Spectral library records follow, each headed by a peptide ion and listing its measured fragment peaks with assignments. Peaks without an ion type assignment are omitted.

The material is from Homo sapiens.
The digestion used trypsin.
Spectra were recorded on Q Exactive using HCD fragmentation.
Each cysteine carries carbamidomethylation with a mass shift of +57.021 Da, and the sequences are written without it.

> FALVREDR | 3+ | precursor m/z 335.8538
112.0869 4 immonium R-NH3
120.0809 100 immonium F
157.1329 8 AL-CO internal
175.1190 16 y1
185.1288 4 AL internal
191.1178 7 a2
219.1122 1 b2
288.1468 2 y4^2
290.1456 7 y2
337.6818 2 y5^2
385.7133 2 y6-NH3^2
394.2235 24 y6^2
429.7429 39 y7^2
558.2665 2 y4-NH3
657.3289 5 y5-NH3
How sure: confident, 99%

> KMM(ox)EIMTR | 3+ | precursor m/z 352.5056
102.0553 31 immonium E
104.0529 13 immonium M
112.0869 8 immonium R-NH3
158.0921 12 y1-NH3
175.1188 100 y1
259.1394 8 y2-NH3
260.1418 11 b2
276.1655 46 y2
407.2085 92 y3
536.2192 14 b4
How sure: probable, 90%
Next best: KM(ox)MEIMTR (unlikely, 5%)